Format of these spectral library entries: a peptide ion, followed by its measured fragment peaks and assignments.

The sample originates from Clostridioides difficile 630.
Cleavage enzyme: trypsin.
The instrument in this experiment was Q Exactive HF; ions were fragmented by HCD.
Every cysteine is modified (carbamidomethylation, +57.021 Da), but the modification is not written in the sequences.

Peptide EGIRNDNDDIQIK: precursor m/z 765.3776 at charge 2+
110.072, 31; 120.081, 129; 129.102, 128 <y(1)-H2O>; 130.087, 77 <y(1)-NH3>; 147.113, 104 <y(1)>
175.119, 103; 211.879, 87; 211.900, 33; 233.165, 85; 234.123, 95
242.150, 38; 246.156, 37; 258.145, 88; 260.196, 82 <y(2)>; 262.119, 259
276.155, 105; 376.187, 39; 377.145, 298; 389.241, 114; 480.722, 98
490.232, 90; 501.342, 39 <y(4)>; 504.269, 112; 536.738, 29; 545.238, 136
577.240, 88; 685.326, 33 <b(6)>; 689.821, 33; 690.312, 28; 701.320, 41
724.320, 33; 732.831, 853; 733.332, 1000; 748.349, 117; 756.355, 43
756.868, 32 <precursor-NH3^2>; 914.400, 95 <b(8)>; 1029.425, 205 <b(9)>; 1142.500, 50 <b(10)>; 1270.572, 78 <b(11)>
Confidence: almost certain, 99%

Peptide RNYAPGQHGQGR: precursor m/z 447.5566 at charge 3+
101.071, 116 <imm. Q>; 110.072, 858 <imm. H>; 136.076, 103 <imm. Y>; 149.045, 72; 158.093, 62 <y(1)-NH3>
172.108, 138; 175.119, 91 <y(1)>; 210.506, 83; 215.114, 63 <y(2)-NH3>; 221.103, 70
232.141, 71 <y(2)>; 271.150, 99 <b(2)>; 277.643, 468 <y(5)^2>; 283.141, 72 <int(PGQ)>; 332.667, 62
333.162, 103 <y(6)-NH3^2>; 343.016, 97; 359.030, 87; 360.028, 96; 360.199, 93 <y(3)>
361.026, 439; 406.222, 133 <a(3)>; 410.197, 75 <y(8)-NH3^2>; 417.221, 1000 <y(4)>; 418.710, 134 <y(8)^2>
434.216, 358 <b(3)>; 441.884, 201 <precursor-NH3^3>; 477.259, 280 <a(4)>; 488.227, 69 <b(4)-NH3>; 505.253, 673 <b(4)>
554.281, 519 <y(5)>; 631.331, 85 <a(6)>; 659.327, 388 <b(6)>; 665.313, 83 <y(6)-NH3>; 676.355, 129
722.333, 62 <y(7)-NH3>; 739.362, 147 <y(7)>; 759.391, 321 <a(7)>; 787.385, 522 <b(7)>; 836.408, 121 <y(8)>
Confidence: almost certain, 99%

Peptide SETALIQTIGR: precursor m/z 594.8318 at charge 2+
101.072, 101 <imm. Q>; 102.056, 125 <imm. E>; 110.072, 190; 120.081, 322; 129.103, 368
130.086, 146; 136.076, 482; 147.113, 190; 155.081, 180 <int(TA-H2O)>; 171.077, 143
173.092, 307 <int(TA)>; 175.119, 167 <y(1)>; 189.087, 446 <a(2)>; 199.181, 302; 217.082, 479 <b(2)>
232.141, 133 <y(2)>; 234.145, 145; 237.123, 288; 260.124, 148; 286.176, 140 <int(TAL)>
300.120, 318 <b(3)-H2O>; 318.130, 196 <b(3)>; 355.071, 120; 357.069, 127; 371.156, 340 <b(4)-H2O>
389.169, 120 <b(4)>; 439.169, 117; 446.274, 254 <y(4)>; 484.242, 112 <b(5)-H2O>; 557.306, 137 <y(5)-NH3>
574.332, 658 <y(5)>; 681.293, 107; 687.415, 1000 <y(6)>; 760.456, 131; 761.463, 230
800.500, 715 <y(7)>; 871.537, 362 <y(8)>; 872.551, 122; 972.585, 498 <y(9)>; 1030.580, 157
Confidence: almost certain, 99%

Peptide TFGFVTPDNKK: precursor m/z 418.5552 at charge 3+
101.072, 76; 120.081, 875 <imm. F>; 127.076, 68; 129.102, 364 <y(1)-H2O>; 130.087, 104 <y(1)-NH3>
133.086, 723; 136.076, 44; 143.118, 235; 147.113, 145 <y(1)>; 149.024, 76
176.107, 106; 177.101, 454 <int(FG-CO)>; 195.077, 82; 195.123, 260; 201.123, 173 <int(VT)>
205.097, 324 <int(FG)>; 211.878, 68; 219.150, 85; 221.129, 1000 <a(2)>; 226.120, 86
243.146, 104 <int(NK)>; 249.124, 150 <b(2)>; 275.207, 77 <y(2)>; 290.187, 75; 301.170, 161 <y(5)^2>
306.146, 134 <b(3)>; 327.131, 97 <int(PDN)>; 352.165, 43 <int(FGF)>; 389.250, 173 <y(3)>; 401.238, 331
425.220, 114 <a(4)>; 453.213, 78 <b(4)>; 455.224, 128 <int(PDNK)>; 504.280, 120 <y(4)>; 519.280, 74
584.307, 43 <y(5)-NH3>; 601.331, 680 <y(5)>; 666.347, 71; 702.379, 323 <y(6)>; 801.442, 138 <y(7)>
Confidence: almost certain, 99%